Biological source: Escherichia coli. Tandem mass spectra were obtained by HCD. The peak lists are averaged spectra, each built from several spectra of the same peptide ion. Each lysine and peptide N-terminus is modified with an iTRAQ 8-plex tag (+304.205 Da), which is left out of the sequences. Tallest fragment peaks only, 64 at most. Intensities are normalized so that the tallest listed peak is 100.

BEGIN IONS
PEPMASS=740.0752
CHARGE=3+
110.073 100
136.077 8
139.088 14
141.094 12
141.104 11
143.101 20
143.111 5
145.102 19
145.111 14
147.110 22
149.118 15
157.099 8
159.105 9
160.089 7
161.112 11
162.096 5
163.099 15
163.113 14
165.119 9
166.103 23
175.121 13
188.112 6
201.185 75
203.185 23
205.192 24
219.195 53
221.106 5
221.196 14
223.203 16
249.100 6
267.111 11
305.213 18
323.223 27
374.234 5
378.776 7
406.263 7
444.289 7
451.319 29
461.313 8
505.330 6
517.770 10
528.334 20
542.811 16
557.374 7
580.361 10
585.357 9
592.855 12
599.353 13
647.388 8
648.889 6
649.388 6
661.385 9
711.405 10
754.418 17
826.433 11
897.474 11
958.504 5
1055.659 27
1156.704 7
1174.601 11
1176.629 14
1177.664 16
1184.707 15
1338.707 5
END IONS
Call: RIPIVGDEHADMEK
Probability correct: 0.99
Theoretical neutral mass: 2217.2037 Da; Source protein: Valine--tRNA ligase (valS, P07118); Species: Escherichia coli; Residues the ladder does not order: I2-D7
Labelled peaks:
110.073 → Imm-H
305.213 → tag ion
451.319 → y1
461.313 → b1
517.770 → y6(2+)
528.334 → b7(2+)
557.374 → b2-NH3
580.361 → y2
592.855 → b8(2+)
661.385 → b9(2+)
711.405 → y3
754.418 → b11(2+)
826.433 → y4
897.474 → y5
1055.659 → b7
1156.704 → a8
1184.707 → b8